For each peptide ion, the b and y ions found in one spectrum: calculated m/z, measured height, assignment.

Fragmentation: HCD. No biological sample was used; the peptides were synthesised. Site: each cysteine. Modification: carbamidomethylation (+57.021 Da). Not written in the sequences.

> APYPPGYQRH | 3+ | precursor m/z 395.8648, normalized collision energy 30
156.077: 7 [y(1)]
169.097: 11 [b(2)]
302.154: 2 [y(4)++]
312.178: 2 [y(2)]
330.664: 3 [y(5)++]
332.160: 1 [b(3)]
379.191: 48 [y(6)++]
427.717: 100 [y(7)++]
429.213: 2 [b(4)]
440.236: 7 [y(3)]
509.249: 4 [y(8)++]
583.287: 2 [b(6)]
603.300: 4 [y(4)]
660.321: 13 [y(5)]
757.374: 41 [y(6)]
854.427: 6 [y(7)]

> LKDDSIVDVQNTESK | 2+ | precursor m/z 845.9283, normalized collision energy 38
147.113: 33 [y(1)]
234.145: 100 [y(2)]
242.186: 52 [b(2)]
357.213: 47 [b(3)]
363.187: 25 [y(3)]
443.729: 9 [b(8)++]
464.235: 54 [y(4)]
472.240: 27 [b(4)]
557.293: 6 [b(10)++]
559.272: 41 [b(5)]
578.278: 80 [y(5)]
672.356: 23 [b(6)]
706.337: 58 [y(6)]
771.425: 6 [b(7)]
789.386: 10 [y(14)++]
805.405: 59 [y(7)]
886.452: 21 [b(8)]
920.432: 91 [y(8)]
985.520: 6 [b(9)]
1019.500: 89 [y(9)]
1132.584: 9 [y(10)]
1219.616: 8 [y(11)]
1449.670: 20 [y(13)]

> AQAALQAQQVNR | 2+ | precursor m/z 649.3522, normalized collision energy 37
175.119: 15 [y(1)]
200.103: 100 [b(2)]
271.140: 75 [b(3)]
289.162: 15 [y(2)]
342.177: 19 [b(4)]
388.230: 11 [y(3)]
455.261: 6 [b(5)]
516.289: 13 [y(4)]
583.320: 2 [b(6)]
644.347: 19 [y(5)]
715.385: 48 [y(6)]
843.443: 47 [y(7)]
956.527: 36 [y(8)]
1027.564: 25 [y(9)]
1098.601: 37 [y(10)]